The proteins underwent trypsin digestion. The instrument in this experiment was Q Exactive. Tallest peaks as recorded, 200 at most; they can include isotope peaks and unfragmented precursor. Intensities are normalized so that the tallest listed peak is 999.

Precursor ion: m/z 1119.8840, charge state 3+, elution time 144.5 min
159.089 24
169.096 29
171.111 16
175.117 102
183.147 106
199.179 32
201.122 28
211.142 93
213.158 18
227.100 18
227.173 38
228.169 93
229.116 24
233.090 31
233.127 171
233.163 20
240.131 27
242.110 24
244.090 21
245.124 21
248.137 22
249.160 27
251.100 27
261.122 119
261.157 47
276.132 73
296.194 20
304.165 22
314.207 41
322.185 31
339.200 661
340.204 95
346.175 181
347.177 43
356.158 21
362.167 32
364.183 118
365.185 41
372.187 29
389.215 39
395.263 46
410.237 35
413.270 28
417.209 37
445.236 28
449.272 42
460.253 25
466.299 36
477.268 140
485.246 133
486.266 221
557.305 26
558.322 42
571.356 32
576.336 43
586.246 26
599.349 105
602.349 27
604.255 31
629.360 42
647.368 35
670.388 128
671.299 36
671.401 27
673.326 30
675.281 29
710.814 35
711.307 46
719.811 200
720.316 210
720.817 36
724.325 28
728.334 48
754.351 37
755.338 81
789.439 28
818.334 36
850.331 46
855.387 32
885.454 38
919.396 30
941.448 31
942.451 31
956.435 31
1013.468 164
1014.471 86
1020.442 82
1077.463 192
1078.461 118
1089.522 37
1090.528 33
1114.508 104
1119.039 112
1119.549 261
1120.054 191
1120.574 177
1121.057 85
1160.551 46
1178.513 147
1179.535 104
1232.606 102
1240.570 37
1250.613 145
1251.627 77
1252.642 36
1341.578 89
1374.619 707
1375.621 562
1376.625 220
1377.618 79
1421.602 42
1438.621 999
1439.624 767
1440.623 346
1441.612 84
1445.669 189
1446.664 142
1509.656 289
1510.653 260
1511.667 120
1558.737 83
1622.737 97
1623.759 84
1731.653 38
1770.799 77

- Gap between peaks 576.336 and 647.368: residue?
  It works out to 71.032, which fits alanine (A) (residue mass 71.037).

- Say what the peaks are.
  175.117 is y1 +R, 322.185 is y2 +F, 485.246 is y3 +Y, 818.334 is y6 +M(ox)GE, 919.396 is y7 +T, 1020.442 is y8 +T, 1077.463 is y9 +G, 1178.513 is y10 +T, 1341.578 is y11 +Y, 671.299 is y11²⁺, 1438.621 is y12 +P, 719.811 is y12²⁺, 1509.656 is y13 +A, 755.338 is y13²⁺, 1622.737 is y14 +L, 251.100 is b2 +YS, 364.183 is b3 +I, 477.268 is b4 +I, 576.336 is b5 +V, 647.368 is b6 +A, 1250.613 is b13, 855.387 is y7-CH4SO, 956.435 is y8-CH4SO, 1114.508 is y10-CH4SO, 1374.619 is y12-CH4SO, 1421.602 is y12-NH3, 710.814 is y12-H2O²⁺, 711.307 is y12-NH3²⁺, 1558.737 is y14-CH4SO, 233.090 is b2-H2O, 346.175 is b3-H2O, 558.322 is b5-H2O, 629.360 is b6-H2O, 1232.606 is b13-H2O, 449.272 is a4, 169.096 is int(AP), 171.111 is int(VA), 183.147 is int(PL-CO), 199.179 is int(II-CO), 201.122 is int(SI), 211.142 is int(PL), 213.158 is int(IV), 227.173 is int(II), 233.127 is int(PY-CO), 233.163 is int(FL-CO), 240.131 is int(AAP), 248.137 is int(QF-CO), 261.122 is int(PY), 261.157 is int(FL), 276.132 is int(QF), 296.194 is int(SII-H2O), 314.207 is int(SII), 339.200 is int(PLQ), 362.167 is int(PYT), 389.215 is int(LQF), 410.237 is int(APLQ), 413.270 is int(SIIV), 460.253 is int(QFLA), 486.266 is int(PLQF), 599.349 is int(PLQFL), 670.388 is int(PLQFLA), 340.204 is int(PLQ) isotope, 347.177 is b3-H2O isotope, 365.185 is b3 isotope, 720.316 is y12²⁺ isotope, 720.817 is y12²⁺ 2nd isotope, 1078.461 is y9 isotope, 1251.627 is b13 isotope, 1375.621 is y12-CH4SO isotope, 1376.625 is y12-CH4SO 2nd isotope, 1377.618 is y12-CH4SO 3rd isotope, 1439.624 is y12 isotope, 1440.623 is y12 2nd isotope, 1510.653 is y13 isotope, 1511.667 is y13 2nd isotope

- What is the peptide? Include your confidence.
  1. YSIIVASTASDAAPLQFLAPYTGTTM(ox)GEYFR (prob. 0.99)

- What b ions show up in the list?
  b2, b3, b4, b5, b6 and b13.

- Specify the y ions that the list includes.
  y1, y2, y3, y6, y7, y8, y9, y10, y11, y12, y13 and y14.

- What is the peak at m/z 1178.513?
  The signal at m/z 1178.513 corresponds to y10, namely the last 10 residues (TGTTMGEYFR), charge 1+.